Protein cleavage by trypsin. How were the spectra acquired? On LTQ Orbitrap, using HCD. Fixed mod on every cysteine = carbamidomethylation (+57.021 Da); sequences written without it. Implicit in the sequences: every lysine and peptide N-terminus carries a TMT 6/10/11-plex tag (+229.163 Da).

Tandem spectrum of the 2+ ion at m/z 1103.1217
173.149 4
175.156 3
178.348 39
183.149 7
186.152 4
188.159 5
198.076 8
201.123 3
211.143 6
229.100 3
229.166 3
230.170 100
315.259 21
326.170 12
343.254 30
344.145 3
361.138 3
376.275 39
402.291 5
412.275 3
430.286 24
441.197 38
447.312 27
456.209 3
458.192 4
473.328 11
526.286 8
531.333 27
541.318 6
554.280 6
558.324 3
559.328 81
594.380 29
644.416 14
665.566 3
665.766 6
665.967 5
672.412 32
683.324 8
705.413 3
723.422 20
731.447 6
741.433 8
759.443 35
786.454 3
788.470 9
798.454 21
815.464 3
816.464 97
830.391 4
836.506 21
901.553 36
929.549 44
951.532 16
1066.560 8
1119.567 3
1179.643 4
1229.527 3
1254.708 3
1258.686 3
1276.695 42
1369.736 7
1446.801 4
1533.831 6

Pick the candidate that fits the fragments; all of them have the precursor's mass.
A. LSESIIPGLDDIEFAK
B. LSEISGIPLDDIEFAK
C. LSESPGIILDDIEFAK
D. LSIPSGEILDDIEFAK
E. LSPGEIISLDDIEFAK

B fits best.

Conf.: almost certain
Peak identities:
  183.149 IP-CO internal
  201.123 IS internal
  211.143 IP internal
  230.170 whole tag
  315.259 a1
  326.170 PLD internal
  343.254 b1
  344.145 LDD internal
  376.275 y1
  402.291 a2
  412.275 b2-H2O
  430.286 b2
  441.197 PLDD internal
  447.312 y2
  531.333 a3
  541.318 b3-H2O
  554.280 PLDDI internal
  559.328 b3
  594.380 y3
  644.416 a4
  672.412 b4
  683.324 PLDDIE internal
  705.413 y4-H2O
  723.422 y4
  731.447 a5
  741.433 b5-H2O
  759.443 b5
  788.470 a6
  798.454 b6-H2O
  816.464 b6
  836.506 y5
  901.553 a7
  929.549 b7
  951.532 y6
  1066.560 y7
  1179.643 y8
  1254.708 b10
  1258.686 y9-H2O
  1276.695 y9
  1369.736 b11
  1446.801 y11
  1533.831 y12